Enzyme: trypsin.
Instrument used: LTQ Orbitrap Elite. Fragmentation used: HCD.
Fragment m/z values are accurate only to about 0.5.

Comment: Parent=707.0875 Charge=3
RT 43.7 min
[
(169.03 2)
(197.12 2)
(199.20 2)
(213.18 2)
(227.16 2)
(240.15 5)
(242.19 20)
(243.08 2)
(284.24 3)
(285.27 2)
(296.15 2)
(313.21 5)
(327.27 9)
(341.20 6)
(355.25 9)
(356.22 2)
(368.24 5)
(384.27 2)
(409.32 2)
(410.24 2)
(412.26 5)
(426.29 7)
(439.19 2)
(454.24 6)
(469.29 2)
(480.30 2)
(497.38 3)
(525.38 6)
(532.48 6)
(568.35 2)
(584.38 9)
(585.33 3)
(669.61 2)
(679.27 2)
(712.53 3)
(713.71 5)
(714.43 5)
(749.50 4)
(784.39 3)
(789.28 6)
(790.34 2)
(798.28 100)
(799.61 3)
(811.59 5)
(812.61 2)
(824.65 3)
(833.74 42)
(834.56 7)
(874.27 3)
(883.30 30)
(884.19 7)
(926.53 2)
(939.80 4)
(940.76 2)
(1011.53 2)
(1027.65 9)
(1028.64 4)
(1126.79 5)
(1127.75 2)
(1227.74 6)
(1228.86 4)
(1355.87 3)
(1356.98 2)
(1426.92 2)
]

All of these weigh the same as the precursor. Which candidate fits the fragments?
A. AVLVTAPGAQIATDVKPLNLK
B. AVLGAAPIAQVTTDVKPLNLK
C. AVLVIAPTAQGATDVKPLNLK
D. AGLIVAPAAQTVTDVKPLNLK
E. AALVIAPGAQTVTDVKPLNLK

AGLIVAPAAQTVTDVKPLNLK, choice D. Compare the matched b and y ions: 6 for A, 12 for B, 7 for C, 19 for D and 12 for E.

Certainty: 99%
Peak annotations: 798.28: y15(2+), 833.74: y16(2+), 883.30: y17(2+), 242.19: b3, 355.25: b4, 1027.65: y9, 327.27: a4, 584.38: y5, 454.24: b5, 1227.74: y11, 525.38: b6, 1126.79: y10, 811.59: y7, 1028.64: y9+i, 749.50: y14(2+), 939.80: y18(2+), 1228.86: y11+i, 712.53: y6, 1355.87: y12, 585.33: y5+i, 824.65: y16-18(2+), 812.61: y7+i, 469.29: y4-18, 1426.92: y13, 1127.75: y10+i, 1356.98: y12+i